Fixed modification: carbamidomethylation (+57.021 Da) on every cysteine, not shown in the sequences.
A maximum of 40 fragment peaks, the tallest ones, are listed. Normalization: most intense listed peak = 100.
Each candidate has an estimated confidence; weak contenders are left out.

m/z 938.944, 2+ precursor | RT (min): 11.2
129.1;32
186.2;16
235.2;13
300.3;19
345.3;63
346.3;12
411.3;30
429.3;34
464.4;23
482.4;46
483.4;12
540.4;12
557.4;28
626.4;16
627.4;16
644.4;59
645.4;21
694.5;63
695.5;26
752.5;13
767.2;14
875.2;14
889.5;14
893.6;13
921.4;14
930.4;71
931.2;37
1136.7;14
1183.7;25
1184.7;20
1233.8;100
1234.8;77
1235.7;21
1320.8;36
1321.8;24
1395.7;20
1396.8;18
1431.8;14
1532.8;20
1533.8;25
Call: GGGKEQSPGGEAQPDHPTK 0.99
Calculated monoisotopic mass: 1875.8711 Da
Share of listed intensity explained: 83%
Source protein: Micronemal protein 1 (MIC1, O00834)
Protein positions: 284-302
Neutral mass: 1875.873 Da
Residues the ladder does not order: G1-K4, G9-E11, A12-Q13, P14-D15, P17-K19
Peaks accounted for: 345.3 y_3+, 482.4 y_4+, 694.5 y_6+, 893.6 y_8+, 1136.7 y_11+, 1233.8 y_12+, 1320.8 y_13+, 300.3 b_4+, 429.3 b_5+, 557.4 b_6+, 644.4 b_7+, 1183.7 b_13+, 1395.7 b_15+, 1532.8 b_16+, 767.2 b_16++, 129.1 y_1-H2O+, 464.4 y_4-H2O+, 1431.8 y_14-NH3+, 411.3 b_5-H2O+, 540.4 b_6-NH3+, 626.4 b_7-H2O+, 930.4 p-H2O++, 483.4 y_4+ 13C, 645.4 b_7+ 13C, 695.5 y_6+ 13C, 1184.7 b_13+ 13C, 1234.8 y_12+ 13C, 1321.8 y_13+ 13C, 1396.8 b_15+ 13C

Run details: The sample was prepared from Toxoplasma gondii. The proteins were cleaved with trypsin. Spectrometer: Orbitrap Eclipse. Expect fragment mass errors of up to 0.5 m/z.